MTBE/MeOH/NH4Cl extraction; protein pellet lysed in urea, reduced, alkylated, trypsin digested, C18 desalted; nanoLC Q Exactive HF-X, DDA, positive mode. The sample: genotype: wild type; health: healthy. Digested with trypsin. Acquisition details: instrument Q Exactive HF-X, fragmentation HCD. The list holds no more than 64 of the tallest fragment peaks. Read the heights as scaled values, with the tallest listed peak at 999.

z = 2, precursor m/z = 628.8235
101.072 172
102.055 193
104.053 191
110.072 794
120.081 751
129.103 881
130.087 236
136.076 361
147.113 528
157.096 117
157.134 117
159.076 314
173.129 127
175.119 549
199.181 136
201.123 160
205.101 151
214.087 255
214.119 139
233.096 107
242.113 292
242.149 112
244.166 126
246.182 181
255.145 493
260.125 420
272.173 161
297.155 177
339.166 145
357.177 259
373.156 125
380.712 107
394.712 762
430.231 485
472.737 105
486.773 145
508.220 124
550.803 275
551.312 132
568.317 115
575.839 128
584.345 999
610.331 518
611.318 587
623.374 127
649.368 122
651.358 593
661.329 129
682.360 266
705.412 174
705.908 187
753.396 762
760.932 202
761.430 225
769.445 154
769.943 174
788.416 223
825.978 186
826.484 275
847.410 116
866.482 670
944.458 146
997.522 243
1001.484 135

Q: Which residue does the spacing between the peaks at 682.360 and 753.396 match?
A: Measured gap 71.036 versus residue mass 71.037: a match to alanine (A).

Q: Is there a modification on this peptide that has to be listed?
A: Yes, this peptide has carbamidomethylation on C7.

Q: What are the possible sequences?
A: {"TGTMLAC(cam)YLVK": "99%"}

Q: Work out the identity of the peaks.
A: y1-H2O at 129.10, y6 at 753.40, y7 at 866.48, y1 at 147.11, b3 at 260.13, Y immonium at 136.08, b2 at 159.08, b3-H2O at 242.11, y5 at 682.36, y8 at 997.52, y1-NH3 at 130.09, M immonium at 104.05, y2 at 246.18, b4-H2O at 373.16, int LAC(cam)Y at 508.22
Likely co-fragmented peptide: FM(ox)AGQVSFGPWYDHVK (3+), giving y5 at 661.33, y6 at 847.41, y7 at 944.46, y8 at 1001.48